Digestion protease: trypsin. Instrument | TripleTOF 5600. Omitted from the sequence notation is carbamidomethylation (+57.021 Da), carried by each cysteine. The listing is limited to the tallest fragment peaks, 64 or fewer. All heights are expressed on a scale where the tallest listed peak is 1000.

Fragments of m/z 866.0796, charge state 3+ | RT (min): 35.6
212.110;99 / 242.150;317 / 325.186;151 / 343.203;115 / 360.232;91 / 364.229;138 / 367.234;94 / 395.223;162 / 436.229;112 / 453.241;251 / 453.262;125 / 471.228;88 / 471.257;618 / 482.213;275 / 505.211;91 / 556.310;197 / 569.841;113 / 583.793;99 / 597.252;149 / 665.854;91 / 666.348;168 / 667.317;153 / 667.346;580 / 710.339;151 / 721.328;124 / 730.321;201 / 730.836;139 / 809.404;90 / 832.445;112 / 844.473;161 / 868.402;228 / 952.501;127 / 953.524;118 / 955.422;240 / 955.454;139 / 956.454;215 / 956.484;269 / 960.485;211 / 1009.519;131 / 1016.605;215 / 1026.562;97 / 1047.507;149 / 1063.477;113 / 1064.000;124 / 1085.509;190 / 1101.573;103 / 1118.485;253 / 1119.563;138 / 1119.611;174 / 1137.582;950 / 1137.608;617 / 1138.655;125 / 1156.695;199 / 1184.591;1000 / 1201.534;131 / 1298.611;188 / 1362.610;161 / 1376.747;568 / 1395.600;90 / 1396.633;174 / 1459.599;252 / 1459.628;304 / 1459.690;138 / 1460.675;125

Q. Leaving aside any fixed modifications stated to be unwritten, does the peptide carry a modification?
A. Yes, the following: oxidation on M14.

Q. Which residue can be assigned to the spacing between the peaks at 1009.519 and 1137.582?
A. A difference of 128.063 is observed; it matches glutamine (Q), residue mass 128.059.

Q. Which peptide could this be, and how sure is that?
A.
1) LQTQPPSLSGQPPM(+15.99)YSGTLDCFR | 0.99

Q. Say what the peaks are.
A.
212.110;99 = unknown / 242.150;317 = b2 / 325.186;151 = b3-H2O / 343.203;115 = b3 / 360.232;91 = unknown / 364.229;138 = unknown / 367.234;94 = unknown / 395.223;162 = unknown / 436.229;112 = unknown / 453.241;251 = b4-H2O / 453.262;125 = unknown / 471.228;88 = unknown / 471.257;618 = b4 / 482.213;275 = y3 / 505.211;91 = internal PPM(+15.99)Y / 556.310;197 = unknown / 569.841;113 = unknown / 583.793;99 = unknown / 597.252;149 = y4 / 665.854;91 = unknown / 666.348;168 = unknown / 667.317;153 = unknown / 667.346;580 = unknown / 710.339;151 = y5 / 721.328;124 = y12-H2O 2+ / 730.321;201 = y12 2+ / 730.836;139 = unknown / 809.404;90 = unknown / 832.445;112 = unknown / 844.473;161 = unknown / 868.402;228 = y7 / 952.501;127 = b9 / 953.524;118 = unknown / 955.422;240 = y8 / 955.454;139 = unknown / 956.454;215 = unknown / 956.484;269 = unknown / 960.485;211 = unknown / 1009.519;131 = b10 / 1016.605;215 = unknown / 1026.562;97 = unknown / 1047.507;149 = unknown / 1063.477;113 = y19 2+ / 1064.000;124 = unknown / 1085.509;190 = unknown / 1101.573;103 = unknown / 1118.485;253 = y9 / 1119.563;138 = b11-H2O / 1119.611;174 = unknown / 1137.582;950 = b11 / 1137.608;617 = unknown / 1138.655;125 = unknown / 1156.695;199 = unknown / 1184.591;1000 = unknown / 1201.534;131 = unknown / 1298.611;188 = parent 2+ / 1362.610;161 = unknown / 1376.747;568 = unknown / 1395.600;90 = unknown / 1396.633;174 = unknown / 1459.599;252 = unknown / 1459.628;304 = y12 / 1459.690;138 = unknown / 1460.675;125 = unknown

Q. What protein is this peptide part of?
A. Mitochondrial carnitine/acylcarnitine carrier protein (Slc25a20, Q9Z2Z6), residues 38 to 60.

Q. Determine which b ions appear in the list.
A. b2, b3, b4, b9, b10 and b11.

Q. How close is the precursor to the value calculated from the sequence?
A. The calculated value is m/z 866.0772, and the resulting error is +2.8 ppm.

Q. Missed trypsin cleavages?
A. None.